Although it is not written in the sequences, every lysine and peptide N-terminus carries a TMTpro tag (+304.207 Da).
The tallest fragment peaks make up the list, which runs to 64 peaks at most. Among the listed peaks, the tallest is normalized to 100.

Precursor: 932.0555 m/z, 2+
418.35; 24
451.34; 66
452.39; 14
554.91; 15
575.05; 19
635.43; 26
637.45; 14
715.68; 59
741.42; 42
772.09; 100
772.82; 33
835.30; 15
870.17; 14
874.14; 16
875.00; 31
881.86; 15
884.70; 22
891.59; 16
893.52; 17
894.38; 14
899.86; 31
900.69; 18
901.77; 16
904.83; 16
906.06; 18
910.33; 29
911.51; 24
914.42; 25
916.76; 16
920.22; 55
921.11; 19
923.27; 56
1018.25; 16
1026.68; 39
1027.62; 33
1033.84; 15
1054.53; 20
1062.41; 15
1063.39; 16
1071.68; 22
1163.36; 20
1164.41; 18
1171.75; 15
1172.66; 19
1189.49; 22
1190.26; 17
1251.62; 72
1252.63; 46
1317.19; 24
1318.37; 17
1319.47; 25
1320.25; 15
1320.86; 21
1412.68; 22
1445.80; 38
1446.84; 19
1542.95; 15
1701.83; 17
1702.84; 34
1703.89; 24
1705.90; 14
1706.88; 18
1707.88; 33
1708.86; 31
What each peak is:
  451.34 y1 +K
  904.83 y5
  1033.84 y6 +E
  575.05 y7++ +D
  1445.80 y10 +PAE
  418.35 b1 +L
  715.68 b4 +PAE
  1171.75 b8
  1412.68 b10 +LQ
  923.27 parent-H2O++
  452.39 y1 13C
  1446.84 y10 13C
Peptide matches:
  LPAEDEVLLQK | high
PTMs: only the fixed ones
Formula: C72[13C]14H145N15[15N]4O25
Monoisotopic mass: 1862.1010 Da
Intensity explained: 22%
Backbone bonds with an ion: 6 of 10
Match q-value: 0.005
Species: Homo sapiens

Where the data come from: The sample is from Homo sapiens. Proteins were subjected to digestion with trypsin. The instrument in this experiment was Orbitrap Fusion Lumos; ions were fragmented by CID. Fragments were measured at unit resolution, so match them within 0.5 m/z.